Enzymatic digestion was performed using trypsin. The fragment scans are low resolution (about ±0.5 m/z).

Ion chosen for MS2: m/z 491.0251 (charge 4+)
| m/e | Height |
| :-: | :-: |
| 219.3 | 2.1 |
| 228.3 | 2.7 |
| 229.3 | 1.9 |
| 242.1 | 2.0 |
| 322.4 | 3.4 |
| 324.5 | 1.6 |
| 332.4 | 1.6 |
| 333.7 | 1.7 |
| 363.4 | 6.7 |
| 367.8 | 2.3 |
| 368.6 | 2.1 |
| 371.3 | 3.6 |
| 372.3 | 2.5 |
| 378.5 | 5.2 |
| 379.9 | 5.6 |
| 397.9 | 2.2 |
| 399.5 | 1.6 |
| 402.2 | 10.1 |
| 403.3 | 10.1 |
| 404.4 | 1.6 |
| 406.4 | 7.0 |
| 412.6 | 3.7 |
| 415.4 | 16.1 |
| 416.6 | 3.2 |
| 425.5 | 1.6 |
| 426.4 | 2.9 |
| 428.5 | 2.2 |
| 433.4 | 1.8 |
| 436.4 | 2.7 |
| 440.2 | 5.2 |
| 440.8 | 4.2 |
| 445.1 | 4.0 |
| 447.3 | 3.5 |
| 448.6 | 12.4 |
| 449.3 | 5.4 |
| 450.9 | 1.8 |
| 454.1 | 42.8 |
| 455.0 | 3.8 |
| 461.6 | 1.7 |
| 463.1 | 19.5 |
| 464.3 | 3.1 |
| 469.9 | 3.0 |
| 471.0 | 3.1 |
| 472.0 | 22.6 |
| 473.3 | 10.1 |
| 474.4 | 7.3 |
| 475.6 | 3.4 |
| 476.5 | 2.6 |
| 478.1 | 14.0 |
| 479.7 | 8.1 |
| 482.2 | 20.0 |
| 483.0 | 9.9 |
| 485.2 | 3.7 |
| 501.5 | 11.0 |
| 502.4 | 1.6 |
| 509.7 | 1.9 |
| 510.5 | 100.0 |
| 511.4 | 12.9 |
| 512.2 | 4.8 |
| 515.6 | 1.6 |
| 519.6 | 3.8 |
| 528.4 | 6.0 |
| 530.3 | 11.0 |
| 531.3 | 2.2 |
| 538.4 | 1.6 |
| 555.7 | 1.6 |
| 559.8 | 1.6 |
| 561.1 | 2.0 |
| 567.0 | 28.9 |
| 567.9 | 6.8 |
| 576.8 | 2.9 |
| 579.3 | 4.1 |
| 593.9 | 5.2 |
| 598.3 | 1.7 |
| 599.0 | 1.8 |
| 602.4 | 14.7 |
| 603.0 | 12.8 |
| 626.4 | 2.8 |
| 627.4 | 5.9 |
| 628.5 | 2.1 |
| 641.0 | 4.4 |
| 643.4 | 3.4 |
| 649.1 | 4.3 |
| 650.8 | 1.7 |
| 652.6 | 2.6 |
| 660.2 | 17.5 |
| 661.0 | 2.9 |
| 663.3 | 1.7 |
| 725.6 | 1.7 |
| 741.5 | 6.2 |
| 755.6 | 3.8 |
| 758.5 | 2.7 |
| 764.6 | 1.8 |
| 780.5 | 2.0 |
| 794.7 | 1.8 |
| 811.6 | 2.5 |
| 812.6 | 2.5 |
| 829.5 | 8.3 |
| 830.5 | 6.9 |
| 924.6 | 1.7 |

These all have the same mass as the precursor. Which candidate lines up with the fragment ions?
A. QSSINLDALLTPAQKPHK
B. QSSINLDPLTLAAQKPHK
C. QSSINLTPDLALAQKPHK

Choice A, QSSINLDALLTPAQKPHK.

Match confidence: 99%
Peak identities:
402.2 y11+++
403.3 y7++
415.4 b8++
454.1 y8++
472.0 b9++
478.1 y13+++
501.5 y9-H2O++
510.5 y9++
530.3 b5
531.3 b5 13C
567.0 y10++
602.4 y11++
643.4 b6
660.2 y12++
758.5 b7
829.5 b8